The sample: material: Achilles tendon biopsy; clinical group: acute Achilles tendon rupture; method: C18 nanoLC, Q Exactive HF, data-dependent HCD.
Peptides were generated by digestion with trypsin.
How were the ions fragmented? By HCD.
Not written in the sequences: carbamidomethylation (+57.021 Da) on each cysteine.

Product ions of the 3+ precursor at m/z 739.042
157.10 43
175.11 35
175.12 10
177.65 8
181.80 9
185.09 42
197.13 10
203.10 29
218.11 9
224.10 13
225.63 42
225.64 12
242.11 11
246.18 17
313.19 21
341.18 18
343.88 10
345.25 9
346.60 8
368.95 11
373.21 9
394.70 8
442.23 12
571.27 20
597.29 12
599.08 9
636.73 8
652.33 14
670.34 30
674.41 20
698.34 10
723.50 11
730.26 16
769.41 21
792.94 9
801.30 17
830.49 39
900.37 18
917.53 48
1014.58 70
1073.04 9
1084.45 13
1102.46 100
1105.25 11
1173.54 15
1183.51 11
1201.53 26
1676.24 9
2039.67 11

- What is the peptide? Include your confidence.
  {"TTVASHTSDSDVPSGVTEVVVK": 0.99}

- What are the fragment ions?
  1102.46 = b11, 1014.58 = y10, 917.53 = y9, 157.10 = internal GV, 185.09 = b2-H2O, 830.49 = y8, 175.11 = a2, 203.10 = b2, 1201.53 = b12, 674.41 = y6, 571.27 = internal PSGVTE, 341.18 = internal VPSG, 246.18 = y2, 1173.54 = a12, 1084.45 = b11-H2O, 224.10 = internal PSG-H2O, 442.23 = b5-H2O, 597.29 = b6, 1183.51 = b12-H2O, 242.11 = internal PSG, 698.34 = b7, 197.13 = internal VP, 345.25 = y3, 373.21 = b4

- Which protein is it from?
  Clusterin (CLU, P10909), residues 387 to 408.

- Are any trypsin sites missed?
  Missed cleavages: none.

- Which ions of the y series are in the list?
  y2, y3, y6, y8, y9 and y10.